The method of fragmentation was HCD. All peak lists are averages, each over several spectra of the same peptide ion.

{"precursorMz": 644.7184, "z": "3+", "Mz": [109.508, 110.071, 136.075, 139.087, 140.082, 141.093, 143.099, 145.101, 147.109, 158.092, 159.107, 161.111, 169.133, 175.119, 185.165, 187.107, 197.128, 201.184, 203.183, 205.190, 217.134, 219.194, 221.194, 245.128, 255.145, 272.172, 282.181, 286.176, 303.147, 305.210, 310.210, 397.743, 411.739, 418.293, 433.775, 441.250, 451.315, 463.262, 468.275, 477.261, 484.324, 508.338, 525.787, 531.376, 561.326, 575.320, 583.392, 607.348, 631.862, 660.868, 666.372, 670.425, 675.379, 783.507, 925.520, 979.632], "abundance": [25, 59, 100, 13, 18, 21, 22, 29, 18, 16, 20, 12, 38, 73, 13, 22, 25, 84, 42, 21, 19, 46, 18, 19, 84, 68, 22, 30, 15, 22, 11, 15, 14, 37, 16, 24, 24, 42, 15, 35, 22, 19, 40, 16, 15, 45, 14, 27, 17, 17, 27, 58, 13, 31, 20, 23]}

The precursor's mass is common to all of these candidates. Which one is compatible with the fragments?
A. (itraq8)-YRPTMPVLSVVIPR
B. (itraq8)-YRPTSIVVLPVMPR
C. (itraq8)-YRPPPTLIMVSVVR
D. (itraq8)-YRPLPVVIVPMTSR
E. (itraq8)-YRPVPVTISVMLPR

Candidate A. Matching b and y ions: 14 for A, 5 for B, 2 for C, 2 for D and 3 for E.

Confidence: secure, 99%
Peak annotations:
175.119,y1
272.172,y2
484.324,y4
583.392,y5
670.425,y6
783.507,y7
979.632,y9
468.275,b1
411.739,b4++
477.261,b5++
525.787,b6++
575.320,b7++
631.862,b8++
675.379,b9++
158.092,y1-NH3
255.145,y2-NH3
607.348,b2-NH3
666.372,b9-H2O++
169.133,internal PV-CO
187.107,internal SV
197.128,internal PV
286.176,internal SVV
310.210,internal PVL
441.250,internal MPVL
136.075,immonium Y
305.210,cleaved tag